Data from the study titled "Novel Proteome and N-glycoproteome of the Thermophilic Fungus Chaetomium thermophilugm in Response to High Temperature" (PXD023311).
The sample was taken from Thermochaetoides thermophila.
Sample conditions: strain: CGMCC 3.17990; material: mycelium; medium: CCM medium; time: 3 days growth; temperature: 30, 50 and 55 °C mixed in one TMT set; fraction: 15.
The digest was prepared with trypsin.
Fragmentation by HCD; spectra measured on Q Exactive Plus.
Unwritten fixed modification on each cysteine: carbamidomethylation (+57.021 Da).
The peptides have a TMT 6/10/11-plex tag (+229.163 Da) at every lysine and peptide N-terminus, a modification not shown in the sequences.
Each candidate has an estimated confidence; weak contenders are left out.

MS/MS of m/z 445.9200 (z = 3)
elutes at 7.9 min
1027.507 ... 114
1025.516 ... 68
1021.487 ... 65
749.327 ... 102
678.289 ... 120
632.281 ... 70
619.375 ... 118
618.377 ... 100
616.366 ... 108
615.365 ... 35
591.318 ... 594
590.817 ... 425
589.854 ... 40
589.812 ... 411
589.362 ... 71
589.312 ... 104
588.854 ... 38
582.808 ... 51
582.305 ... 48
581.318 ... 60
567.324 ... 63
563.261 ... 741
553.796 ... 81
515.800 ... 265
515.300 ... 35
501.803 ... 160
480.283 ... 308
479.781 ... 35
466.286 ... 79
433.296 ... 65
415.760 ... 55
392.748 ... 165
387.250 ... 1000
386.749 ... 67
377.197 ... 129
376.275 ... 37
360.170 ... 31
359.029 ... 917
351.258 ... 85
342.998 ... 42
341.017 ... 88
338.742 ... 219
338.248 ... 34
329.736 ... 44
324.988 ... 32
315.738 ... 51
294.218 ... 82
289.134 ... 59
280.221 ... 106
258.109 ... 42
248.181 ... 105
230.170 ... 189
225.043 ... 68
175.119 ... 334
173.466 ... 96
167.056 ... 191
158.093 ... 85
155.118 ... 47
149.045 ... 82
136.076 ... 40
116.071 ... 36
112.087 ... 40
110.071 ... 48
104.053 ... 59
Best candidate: KAN(deam)GEAMR (confident, 99%)
Molecular formula: C50[13C]8H100N14[15N]2O17S; Monoisotopic mass: 1334.7382 Da; Share of listed intensity explained: 40%; Cleavages seen: 7 of 7; Protein match: ethanolamine-phosphate cytidylyltransferase (CTHT_0063050, G0SEA4); Protein positions: 178-185; Species: Chaetomium thermophilum; Neutral mass: 1334.738 Da
Fragment assignments:
  175.119 y1
  377.197 y3
  563.261 y5
  678.289 y6
  749.327 y7
  294.218 b1(2+)
  329.736 b2(2+)
  387.250 b3(2+)
  415.760 b4(2+)
  480.283 b5(2+)
  515.800 b6(2+)
  581.318 b7(2+)
  158.093 y1-NH3
  289.134 y2-NH3
  360.170 y3-NH3
  258.109 int(GEA)
  104.053 imm M
  112.087 imm R-NH3
  230.170 intact tag